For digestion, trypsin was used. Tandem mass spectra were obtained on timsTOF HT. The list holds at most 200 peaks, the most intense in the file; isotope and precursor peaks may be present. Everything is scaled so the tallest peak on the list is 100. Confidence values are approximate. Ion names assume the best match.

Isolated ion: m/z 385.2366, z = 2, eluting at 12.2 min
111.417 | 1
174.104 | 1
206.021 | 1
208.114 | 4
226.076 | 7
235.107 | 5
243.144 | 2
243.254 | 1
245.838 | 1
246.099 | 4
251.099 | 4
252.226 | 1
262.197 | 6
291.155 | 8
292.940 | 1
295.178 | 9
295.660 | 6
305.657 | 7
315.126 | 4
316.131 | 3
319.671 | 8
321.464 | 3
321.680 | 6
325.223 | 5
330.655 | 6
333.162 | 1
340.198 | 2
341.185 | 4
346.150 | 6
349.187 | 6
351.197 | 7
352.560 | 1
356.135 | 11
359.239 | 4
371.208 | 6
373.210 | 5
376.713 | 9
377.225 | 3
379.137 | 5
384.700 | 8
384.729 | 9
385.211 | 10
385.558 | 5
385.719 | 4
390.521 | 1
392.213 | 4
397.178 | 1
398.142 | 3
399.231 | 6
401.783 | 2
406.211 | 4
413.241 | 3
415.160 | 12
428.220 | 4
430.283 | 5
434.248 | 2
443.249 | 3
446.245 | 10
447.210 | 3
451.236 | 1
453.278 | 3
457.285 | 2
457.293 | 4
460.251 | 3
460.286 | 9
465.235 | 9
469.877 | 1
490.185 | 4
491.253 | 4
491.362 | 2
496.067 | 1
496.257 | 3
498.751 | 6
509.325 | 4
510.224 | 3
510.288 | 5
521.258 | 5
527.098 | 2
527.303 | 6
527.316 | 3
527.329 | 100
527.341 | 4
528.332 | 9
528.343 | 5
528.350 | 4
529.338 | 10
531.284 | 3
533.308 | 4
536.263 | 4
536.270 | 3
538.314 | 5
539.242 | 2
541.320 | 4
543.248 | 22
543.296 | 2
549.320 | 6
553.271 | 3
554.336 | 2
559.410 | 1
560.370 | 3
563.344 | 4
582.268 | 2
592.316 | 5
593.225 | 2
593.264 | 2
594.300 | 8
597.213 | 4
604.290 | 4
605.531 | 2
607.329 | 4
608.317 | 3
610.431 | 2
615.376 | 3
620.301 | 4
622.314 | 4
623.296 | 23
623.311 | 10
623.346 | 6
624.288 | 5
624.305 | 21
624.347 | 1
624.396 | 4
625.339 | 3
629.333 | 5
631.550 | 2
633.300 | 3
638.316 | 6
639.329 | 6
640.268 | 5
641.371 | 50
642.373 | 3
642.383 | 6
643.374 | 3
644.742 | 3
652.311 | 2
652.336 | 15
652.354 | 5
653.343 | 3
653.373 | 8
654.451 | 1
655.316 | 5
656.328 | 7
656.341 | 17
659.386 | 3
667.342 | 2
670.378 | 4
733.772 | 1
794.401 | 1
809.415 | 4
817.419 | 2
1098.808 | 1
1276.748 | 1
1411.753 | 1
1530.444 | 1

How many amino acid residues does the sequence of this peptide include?
Peptide length = 7 residues.

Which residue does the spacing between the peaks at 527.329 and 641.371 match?
The gap comes to 114.042. The residue that fits is asparagine (N), residue mass 114.043.

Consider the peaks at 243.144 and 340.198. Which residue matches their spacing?
Delta = 97.054; match: proline (P) (residue mass 97.053).

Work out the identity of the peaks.
y3 +IAR: 359.239
y4 +A: 430.283
y5 +P: 527.329
y6 +N: 641.371
b2 +KN: 243.144
b3 +P: 340.198
y5 M+1: 528.332
y6 M+1: 642.373

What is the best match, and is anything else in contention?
{"KNPAIAR": 0.90}